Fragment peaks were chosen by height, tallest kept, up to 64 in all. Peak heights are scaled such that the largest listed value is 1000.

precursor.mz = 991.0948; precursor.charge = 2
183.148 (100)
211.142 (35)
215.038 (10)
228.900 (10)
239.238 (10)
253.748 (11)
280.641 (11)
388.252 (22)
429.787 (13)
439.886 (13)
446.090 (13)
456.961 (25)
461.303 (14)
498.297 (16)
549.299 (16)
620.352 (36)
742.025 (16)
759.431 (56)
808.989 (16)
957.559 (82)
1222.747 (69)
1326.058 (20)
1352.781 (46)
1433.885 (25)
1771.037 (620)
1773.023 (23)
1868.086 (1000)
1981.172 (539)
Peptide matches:
1. LPPGPSPLPVIGNLLQLQK (confidence 90%)
Modifications: none
Monoisotopic mass: 1980.1772 Da
Explained intensity: 88%
Bond coverage: 7 of 18
Precursor neutral mass: 1980.175 Da
Annotation:
183.148 → a2
211.142 → b2
388.252 → y3
498.297 → y4-H2O
549.299 → b6
759.431 → b8
808.989 → y15 2+
1222.747 → y11
1352.781 → b14
1771.037 → y17
1868.086 → y18
1981.172 → prec

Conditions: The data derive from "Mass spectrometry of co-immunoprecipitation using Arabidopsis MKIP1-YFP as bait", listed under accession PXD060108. The sample was prepared from Arabidopsis thaliana. Sample conditions: strain: Col-0; extract: anti-YFP co-immunoprecipitate. The protease used was trypsin. Instrument used: Q Exactive. Peaks come from MaxQuant's processed lists, in which most multiply charged fragments are given as 1+.